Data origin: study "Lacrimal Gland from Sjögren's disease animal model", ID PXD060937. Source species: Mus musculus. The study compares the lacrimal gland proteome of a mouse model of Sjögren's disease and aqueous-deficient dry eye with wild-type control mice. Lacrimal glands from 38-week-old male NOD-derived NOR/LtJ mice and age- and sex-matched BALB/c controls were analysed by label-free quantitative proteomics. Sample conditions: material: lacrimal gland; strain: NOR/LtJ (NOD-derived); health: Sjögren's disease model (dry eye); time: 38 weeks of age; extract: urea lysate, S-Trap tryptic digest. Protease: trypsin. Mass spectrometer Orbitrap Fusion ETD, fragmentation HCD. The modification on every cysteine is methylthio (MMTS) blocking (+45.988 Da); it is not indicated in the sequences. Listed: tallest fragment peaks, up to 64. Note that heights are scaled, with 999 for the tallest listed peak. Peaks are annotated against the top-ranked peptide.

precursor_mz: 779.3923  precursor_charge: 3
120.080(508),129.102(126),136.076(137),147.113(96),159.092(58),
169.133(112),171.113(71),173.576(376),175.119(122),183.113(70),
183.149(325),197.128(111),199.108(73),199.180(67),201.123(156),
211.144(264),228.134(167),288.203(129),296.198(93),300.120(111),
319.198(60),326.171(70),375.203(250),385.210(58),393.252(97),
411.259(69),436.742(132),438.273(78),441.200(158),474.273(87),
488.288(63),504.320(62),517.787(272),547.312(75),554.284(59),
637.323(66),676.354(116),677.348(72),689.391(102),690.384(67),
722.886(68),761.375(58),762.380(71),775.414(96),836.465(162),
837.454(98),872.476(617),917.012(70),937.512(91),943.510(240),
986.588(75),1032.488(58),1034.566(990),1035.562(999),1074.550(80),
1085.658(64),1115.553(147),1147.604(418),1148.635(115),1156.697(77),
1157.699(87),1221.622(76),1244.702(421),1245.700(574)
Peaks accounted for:
  120.08 immonium F
  129.10 y1-H2O
  147.11 y1
  201.12 y2-NH3
  228.13 b2
  319.20 y3
  326.17 internal PVE
  375.20 b3
  436.74 y8++
  441.20 internal PVED
  474.27 internal NFLV
  488.29 b4
  547.31 y5
  554.28 internal PVEDI
  676.35 y6
  775.41 y7
  872.48 y8
  943.51 y9
  1074.55 y10
  1115.55 b11
  1221.62 y11
Likeliest peptide: INFLVNN(deam)GGGQFMAPVEDITAK [favoured, 70%]; alternatively INFLVN(deam)NGGGQFMAPVEDITAK [outside chance, 15%]; alternatively INFLVNNGGGQ(deam)FMAPVEDITAK [outside chance, 10%]
The peaks do not settle the modification site.
Protein: Peroxisomal trans-2-enoyl-CoA reductase (Pecr, Q99MZ7)
Protein positions: 101-122
Taxon: Mus musculus